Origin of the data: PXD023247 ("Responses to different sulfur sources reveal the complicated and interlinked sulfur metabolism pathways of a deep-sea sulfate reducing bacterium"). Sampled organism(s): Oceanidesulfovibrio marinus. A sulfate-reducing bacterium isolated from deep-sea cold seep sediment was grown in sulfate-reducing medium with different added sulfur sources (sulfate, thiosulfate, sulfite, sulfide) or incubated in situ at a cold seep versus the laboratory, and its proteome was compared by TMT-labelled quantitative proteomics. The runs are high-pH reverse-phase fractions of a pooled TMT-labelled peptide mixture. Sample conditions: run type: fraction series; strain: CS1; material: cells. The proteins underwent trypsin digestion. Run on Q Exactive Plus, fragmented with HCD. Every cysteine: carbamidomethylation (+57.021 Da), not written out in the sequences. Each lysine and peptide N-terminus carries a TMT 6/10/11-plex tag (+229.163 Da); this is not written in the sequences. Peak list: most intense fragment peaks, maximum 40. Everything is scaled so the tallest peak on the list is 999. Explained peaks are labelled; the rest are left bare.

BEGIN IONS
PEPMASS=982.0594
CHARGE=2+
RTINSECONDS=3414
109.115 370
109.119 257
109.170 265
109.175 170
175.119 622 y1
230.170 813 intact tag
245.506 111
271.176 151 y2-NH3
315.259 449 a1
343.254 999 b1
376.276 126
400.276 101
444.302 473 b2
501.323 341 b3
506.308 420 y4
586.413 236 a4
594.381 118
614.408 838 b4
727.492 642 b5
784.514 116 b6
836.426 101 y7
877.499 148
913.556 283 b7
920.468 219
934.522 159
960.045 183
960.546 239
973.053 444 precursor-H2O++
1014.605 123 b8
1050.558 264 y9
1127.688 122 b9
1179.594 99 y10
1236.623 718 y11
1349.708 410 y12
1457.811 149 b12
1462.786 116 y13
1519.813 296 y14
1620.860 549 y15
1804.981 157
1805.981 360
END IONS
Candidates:
  LTGLIGETLNSEAFLR, confident, 99%
Mods: only the fixed ones
Elemental formula: C85[13C]4H148N21[15N]O27
Mass error: +2.7 ppm
Source protein: Alpha-1,4 glucan phosphorylase (DQK91_00720, A0A6P1ZKK9)
Residues: 510-525
Organism: Oceanidesulfovibrio marinus
Likely also present: GYDLQNPVEENIFDM[+15.9949]GPADFAK (3+), giving 376.276 is y1 | 594.381 is y3 | 877.499 is y6 | 920.468 is b6 | 934.522 is y7